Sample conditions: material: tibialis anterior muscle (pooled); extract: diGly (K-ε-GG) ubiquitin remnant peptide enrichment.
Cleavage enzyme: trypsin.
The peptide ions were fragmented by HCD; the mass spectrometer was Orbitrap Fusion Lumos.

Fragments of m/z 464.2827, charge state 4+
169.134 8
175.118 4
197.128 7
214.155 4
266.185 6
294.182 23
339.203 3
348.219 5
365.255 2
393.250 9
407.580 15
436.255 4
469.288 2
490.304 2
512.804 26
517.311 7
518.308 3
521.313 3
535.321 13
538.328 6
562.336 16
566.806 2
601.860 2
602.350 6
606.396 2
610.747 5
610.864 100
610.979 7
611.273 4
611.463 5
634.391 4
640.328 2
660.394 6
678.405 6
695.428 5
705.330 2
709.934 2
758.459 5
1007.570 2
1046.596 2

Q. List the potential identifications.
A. QLPPVVPVSK[+114.0429]PGPLRR
Chance of being right: 99%
Other possibilities: nothing close

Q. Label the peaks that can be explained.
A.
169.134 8 internal PV-CO
175.118 4 y1
197.128 7 internal PV
214.155 4 a2
266.185 6 ?
294.182 23 internal PPV
339.203 3 b3
348.219 5 y6²⁺
365.255 2 ?
393.250 9 internal PPVV
407.580 15 y10³⁺
436.255 4 b4
469.288 2 y7²⁺
490.304 2 internal PPVVP
512.804 26 y8²⁺
517.311 7 b5-H2O
518.308 3 ?
521.313 3 ?
535.321 13 b5
538.328 6 y14³⁺
562.336 16 y9²⁺
566.806 2 ?
601.860 2 y10-H2O²⁺
602.350 6 y10-NH3²⁺
606.396 2 a6
610.747 5 ?
610.864 100 y10²⁺
610.979 7 ?
611.273 4 ?
611.463 5 ?
634.391 4 b6
640.328 2 ?
660.394 6 y11²⁺
678.405 6 y6-NH3
695.428 5 y6
705.330 2 ?
709.934 2 y12²⁺
758.459 5 y13²⁺
1007.570 2 y8-NH3
1046.596 2 ?

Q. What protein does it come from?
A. Telethonin (Tcap, O70548), residues 139 to 154.

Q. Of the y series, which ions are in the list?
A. y1, y6, y7, y8, y9, y10, y11, y12, y13 and y14.